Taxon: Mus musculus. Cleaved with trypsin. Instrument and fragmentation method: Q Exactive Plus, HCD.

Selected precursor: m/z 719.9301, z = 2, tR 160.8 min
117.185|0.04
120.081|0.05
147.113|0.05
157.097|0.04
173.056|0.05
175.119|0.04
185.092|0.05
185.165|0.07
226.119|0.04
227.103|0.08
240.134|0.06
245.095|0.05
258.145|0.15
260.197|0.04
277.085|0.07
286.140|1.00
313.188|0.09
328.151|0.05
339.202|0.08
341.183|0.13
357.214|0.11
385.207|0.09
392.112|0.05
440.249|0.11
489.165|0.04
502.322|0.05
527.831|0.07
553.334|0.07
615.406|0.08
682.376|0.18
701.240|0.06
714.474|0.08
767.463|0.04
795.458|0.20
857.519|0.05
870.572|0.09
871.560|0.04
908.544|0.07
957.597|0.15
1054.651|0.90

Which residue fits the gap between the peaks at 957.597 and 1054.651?
The gap comes to 97.054. The residue that fits is proline (P), residue mass 97.053.

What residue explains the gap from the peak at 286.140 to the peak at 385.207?
Observed 99.067, residue mass 99.068, matched to valine (V).

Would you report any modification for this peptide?
The answer is no.

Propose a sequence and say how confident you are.
GDLVPSGVVLELLK
Conf.: 99%
Alternatives: nothing close

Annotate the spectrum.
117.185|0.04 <unassigned>
120.081|0.05 <unassigned>
147.113|0.05 <y1>
157.097|0.04 <internal-GV>
173.056|0.05 <b2>
175.119|0.04 <unassigned>
185.092|0.05 <internal-PS>
185.165|0.07 <unassigned>
226.119|0.04 <unassigned>
227.103|0.08 <unassigned>
240.134|0.06 <unassigned>
245.095|0.05 <unassigned>
258.145|0.15 <a3>
260.197|0.04 <y2>
277.085|0.07 <unassigned>
286.140|1.00 <b3>
313.188|0.09 <unassigned>
328.151|0.05 <unassigned>
339.202|0.08 <unassigned>
341.183|0.13 <internal-VPSG>
357.214|0.11 <a4>
385.207|0.09 <b4>
392.112|0.05 <unassigned>
440.249|0.11 <internal-PSGVV>
489.165|0.04 <unassigned>
502.322|0.05 <y4>
527.831|0.07 <y10++>
553.334|0.07 <internal-PSGVVL>
615.406|0.08 <y5>
682.376|0.18 <unassigned>
701.240|0.06 <unassigned>
714.474|0.08 <y6>
767.463|0.04 <unassigned>
795.458|0.20 <unassigned>
857.519|0.05 <unassigned>
870.572|0.09 <y8>
871.560|0.04 <unassigned>
908.544|0.07 <unassigned>
957.597|0.15 <y9>
1054.651|0.90 <y10>